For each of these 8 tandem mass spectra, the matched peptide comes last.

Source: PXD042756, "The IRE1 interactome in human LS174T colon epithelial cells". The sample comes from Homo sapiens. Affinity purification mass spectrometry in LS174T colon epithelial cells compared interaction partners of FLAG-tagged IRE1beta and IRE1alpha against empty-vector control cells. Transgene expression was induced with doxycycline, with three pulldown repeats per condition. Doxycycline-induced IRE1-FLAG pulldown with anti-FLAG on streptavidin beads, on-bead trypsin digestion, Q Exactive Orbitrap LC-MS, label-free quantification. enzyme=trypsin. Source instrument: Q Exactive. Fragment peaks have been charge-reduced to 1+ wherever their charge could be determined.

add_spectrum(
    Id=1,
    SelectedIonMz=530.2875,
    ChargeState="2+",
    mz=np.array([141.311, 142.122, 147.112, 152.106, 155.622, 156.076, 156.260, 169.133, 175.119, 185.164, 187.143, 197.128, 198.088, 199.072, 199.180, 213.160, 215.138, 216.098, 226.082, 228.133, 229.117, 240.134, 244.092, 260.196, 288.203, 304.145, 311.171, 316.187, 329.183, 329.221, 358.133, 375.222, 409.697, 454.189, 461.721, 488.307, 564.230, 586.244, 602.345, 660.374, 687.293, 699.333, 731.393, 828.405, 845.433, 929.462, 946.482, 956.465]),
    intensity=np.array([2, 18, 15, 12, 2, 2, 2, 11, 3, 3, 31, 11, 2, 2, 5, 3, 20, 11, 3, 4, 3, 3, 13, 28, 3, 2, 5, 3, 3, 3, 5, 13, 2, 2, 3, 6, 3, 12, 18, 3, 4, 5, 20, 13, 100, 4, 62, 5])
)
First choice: LTNENLDLK
Confidence: 99%
Not ruled out: none
Formula: C45H78N12O17; Matched intensity: 77%; Taxon: Homo sapiens
Fragment assignments: 845.433 y7; 946.482 y8; 187.143 a2; 260.196 y2; 731.393 y6; 215.138 b2; 602.345 y5; 147.112 y1; 375.222 y3; 244.092 int NE; 828.405 y7-NH3; 216.098 int TN; 197.128 b2-H2O; 488.307 y4; 358.133 int NEN; 311.171 b3-H2O; 929.462 y8-NH3; 228.133 int NL; 229.117 int LD; 329.183 b3; 226.082 int NE-H2O; 198.088 int TN-H2O

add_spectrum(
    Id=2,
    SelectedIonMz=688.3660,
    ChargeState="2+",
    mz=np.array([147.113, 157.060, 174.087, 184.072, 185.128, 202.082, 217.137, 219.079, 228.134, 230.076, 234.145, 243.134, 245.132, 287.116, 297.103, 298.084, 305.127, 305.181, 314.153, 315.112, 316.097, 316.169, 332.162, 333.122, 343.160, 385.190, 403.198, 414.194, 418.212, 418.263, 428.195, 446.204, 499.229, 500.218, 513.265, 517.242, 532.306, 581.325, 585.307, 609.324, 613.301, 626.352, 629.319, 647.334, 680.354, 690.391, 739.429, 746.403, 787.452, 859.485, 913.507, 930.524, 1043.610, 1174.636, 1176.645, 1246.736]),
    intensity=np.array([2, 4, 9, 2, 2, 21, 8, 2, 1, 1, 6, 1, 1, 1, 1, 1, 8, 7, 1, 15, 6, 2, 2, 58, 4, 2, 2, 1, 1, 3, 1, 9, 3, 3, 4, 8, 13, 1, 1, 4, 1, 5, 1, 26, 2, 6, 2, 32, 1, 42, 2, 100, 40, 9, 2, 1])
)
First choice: NSMIALVDNLASK
Confidence: 99%
Not ruled out: none
Formula: C58H102N16O20S; Matched intensity: 92%; Taxon: Homo sapiens
Fragment assignments: 930.524 y9; 333.122 b3; 859.485 y8; 1043.610 y10; 746.403 y7; 647.334 y6; 202.082 b2; 315.112 b3-H2O; 532.306 y5; 174.087 a2; 446.204 b4; 1174.636 y11; 217.137 int MI-CO; 305.127 a3; 517.242 b5; 305.181 y3; 234.145 y2; 316.097 b3-NH3; 343.160 int DNL; 499.229 b5-H2O; 500.218 b5-NH3; 418.263 y4; 185.128 int IA; 219.079 int SM; 184.072 b2-H2O; 316.169 int MIA; 913.507 y9-NH3; 403.198 int SMIA; 332.162 int SMI; 147.113 y1; 613.301 b6-NH3; 418.212 a4; 230.076 int DN; 245.132 int MI; 414.194 int DNLA; 228.134 int NL; 428.195 b4-H2O; 314.153 int SMI-H2O; 629.319 y6-H2O

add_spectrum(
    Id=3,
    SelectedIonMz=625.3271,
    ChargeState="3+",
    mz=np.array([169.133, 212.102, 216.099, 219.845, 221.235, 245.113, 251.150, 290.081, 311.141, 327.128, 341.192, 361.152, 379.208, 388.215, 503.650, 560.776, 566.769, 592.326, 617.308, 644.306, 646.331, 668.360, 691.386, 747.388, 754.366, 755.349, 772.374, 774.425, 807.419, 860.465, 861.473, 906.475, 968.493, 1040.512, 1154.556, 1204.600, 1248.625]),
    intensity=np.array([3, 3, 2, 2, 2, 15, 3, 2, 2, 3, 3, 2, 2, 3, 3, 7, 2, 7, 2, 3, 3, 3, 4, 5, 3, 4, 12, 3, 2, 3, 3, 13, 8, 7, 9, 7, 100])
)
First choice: HLQVNVTNPVQCSLHGK
Confidence: 99%
Not ruled out: none
Formula: C80H132N26O24S; Matched intensity: 22%; Taxon: Homo sapiens
Fragment assignments: 906.475 b8; 772.374 y7; 968.493 y9; 755.349 y7-NH3; 691.386 b6; 774.425 b7-H2O; 341.192 y3; 754.366 y7-H2O; 251.150 b2; 379.208 b3

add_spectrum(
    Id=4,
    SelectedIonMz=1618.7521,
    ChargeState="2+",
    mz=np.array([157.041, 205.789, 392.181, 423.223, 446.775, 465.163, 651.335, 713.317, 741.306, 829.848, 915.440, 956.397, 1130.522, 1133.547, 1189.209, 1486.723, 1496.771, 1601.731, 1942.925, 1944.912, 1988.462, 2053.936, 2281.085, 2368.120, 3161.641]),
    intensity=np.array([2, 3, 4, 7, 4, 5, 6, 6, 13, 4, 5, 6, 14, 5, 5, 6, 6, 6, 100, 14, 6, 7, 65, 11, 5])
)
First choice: GYEDYLQSPLQPLMDNLESQTYEVFEK
Confidence: 90%
Not ruled out: none
Formula: C145H214N32O50S; Matched intensity: 83%; Taxon: Homo sapiens
Fragment assignments: 1942.925 y16; 2281.085 y19; 1130.522 y9; 741.306 b6; 2368.120 y20; 2053.936 y17-NH3; 423.223 y3; 956.397 b8; 1486.723 y12; 1601.731 y13; 713.317 a6; 651.335 y5; 915.440 y7; 465.163 b4; 392.181 int DYL

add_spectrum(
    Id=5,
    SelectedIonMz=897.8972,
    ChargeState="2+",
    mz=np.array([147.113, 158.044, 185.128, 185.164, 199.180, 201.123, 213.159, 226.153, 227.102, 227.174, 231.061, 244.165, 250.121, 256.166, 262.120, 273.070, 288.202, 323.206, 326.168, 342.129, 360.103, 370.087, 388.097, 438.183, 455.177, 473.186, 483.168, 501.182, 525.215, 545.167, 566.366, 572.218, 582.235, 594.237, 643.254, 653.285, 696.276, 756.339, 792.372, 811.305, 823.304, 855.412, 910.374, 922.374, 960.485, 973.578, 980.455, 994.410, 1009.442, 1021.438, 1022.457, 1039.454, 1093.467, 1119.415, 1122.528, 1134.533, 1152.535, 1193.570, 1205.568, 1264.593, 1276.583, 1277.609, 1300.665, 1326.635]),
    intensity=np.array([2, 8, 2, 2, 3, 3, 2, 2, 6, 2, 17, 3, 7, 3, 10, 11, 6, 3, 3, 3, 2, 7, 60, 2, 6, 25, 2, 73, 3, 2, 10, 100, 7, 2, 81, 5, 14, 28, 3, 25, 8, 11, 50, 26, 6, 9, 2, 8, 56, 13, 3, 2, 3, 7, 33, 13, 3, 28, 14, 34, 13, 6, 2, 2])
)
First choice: [+42.0106]-DDDTAVLVIDNGSGMCK
Confidence: 90%
Not ruled out: [+42.0106]-DDDTAVLIVDNGSGMCK (5%)
Two adjacent residues could be the other way round.
Formula: C72H119N19O30S2; Matched intensity: 16%
Fragment assignments, assuming the first: 388.097 b3; 811.305 y8; 696.276 y7; 273.070 b2; 158.044 b1; 250.121 y2; 582.235 y6; 370.087 b3-H2O; 525.215 y5; 147.113 y1; 360.103 a3; 438.183 y4

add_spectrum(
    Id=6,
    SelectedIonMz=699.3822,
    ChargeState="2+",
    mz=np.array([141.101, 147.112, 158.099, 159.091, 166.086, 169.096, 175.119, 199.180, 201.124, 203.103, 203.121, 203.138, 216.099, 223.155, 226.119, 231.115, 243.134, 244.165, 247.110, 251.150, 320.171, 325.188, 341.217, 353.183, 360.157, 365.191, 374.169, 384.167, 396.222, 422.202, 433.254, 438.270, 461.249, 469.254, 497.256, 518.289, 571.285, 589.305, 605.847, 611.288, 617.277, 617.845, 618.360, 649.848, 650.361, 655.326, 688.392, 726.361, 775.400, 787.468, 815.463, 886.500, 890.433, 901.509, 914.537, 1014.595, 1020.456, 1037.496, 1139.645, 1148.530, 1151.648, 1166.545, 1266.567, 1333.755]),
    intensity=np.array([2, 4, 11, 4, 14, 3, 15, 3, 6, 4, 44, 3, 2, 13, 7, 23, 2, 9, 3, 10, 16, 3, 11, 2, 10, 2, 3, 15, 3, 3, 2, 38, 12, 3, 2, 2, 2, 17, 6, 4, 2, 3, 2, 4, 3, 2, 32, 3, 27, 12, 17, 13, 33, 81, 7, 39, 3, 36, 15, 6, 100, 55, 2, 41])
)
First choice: VM[+15.9949]HINVAVETLR
Confidence: 99%
Not ruled out: none
Formula: C60H104N18O18S; Matched intensity: 38%; Taxon: Homo sapiens
Fragment assignments: 1151.648 y10; 901.509 y8; 1014.595 y9; 688.392 y6; 320.171 b3-CH4SO; 384.167 b3; 175.119 y1; 787.468 y7; 649.848 y11++; 611.288 b5; 617.845 y11-CH4SO++; 247.110 b2; 469.254 a4; 497.256 b4; 433.254 b4-CH4SO; 365.191 int HIN; 518.289 y4

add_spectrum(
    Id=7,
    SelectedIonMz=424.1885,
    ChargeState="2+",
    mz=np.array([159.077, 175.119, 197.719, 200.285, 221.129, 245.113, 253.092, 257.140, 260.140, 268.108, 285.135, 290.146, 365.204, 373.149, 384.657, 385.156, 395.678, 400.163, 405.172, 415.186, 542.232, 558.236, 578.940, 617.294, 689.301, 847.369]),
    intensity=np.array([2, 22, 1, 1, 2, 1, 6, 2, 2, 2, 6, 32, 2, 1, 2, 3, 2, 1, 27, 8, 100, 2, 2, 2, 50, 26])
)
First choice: GTFHDDR
Confidence: 99%
Not ruled out: none
Formula: C35H50N12O13; Matched intensity: 93%; Taxon: Homo sapiens
Fragment assignments: 542.232 y4; 689.301 y5; 290.146 y2; 405.172 y3; 847.369 prec; 175.119 y1; 415.186 prec-H2O++; 285.135 int FH; 253.092 int HD; 395.678 y6++; 159.077 b2; 257.140 int FH-CO; 558.236 b5; 400.163 int FHD

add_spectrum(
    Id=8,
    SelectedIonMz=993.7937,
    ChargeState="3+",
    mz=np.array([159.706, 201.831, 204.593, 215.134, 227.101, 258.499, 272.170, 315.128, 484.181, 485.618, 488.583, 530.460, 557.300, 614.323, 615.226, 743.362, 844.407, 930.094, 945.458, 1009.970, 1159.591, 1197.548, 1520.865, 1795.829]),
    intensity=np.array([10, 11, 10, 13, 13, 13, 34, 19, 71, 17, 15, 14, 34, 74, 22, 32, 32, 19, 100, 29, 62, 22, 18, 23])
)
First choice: QDAWFVVDPESGETQMTLTTEGPSTPR
Confidence: 90%
Not ruled out: none
Formula: C128H195N33O47S; Matched intensity: 71%; Taxon: Homo sapiens
Fragment assignments: 945.458 y9; 614.323 y6; 484.181 b4-NH3; 1159.591 y11; 557.300 y5; 272.170 y2; 743.362 y7; 844.407 y8; 1009.970 y19++; 315.128 b3; 227.101 int PE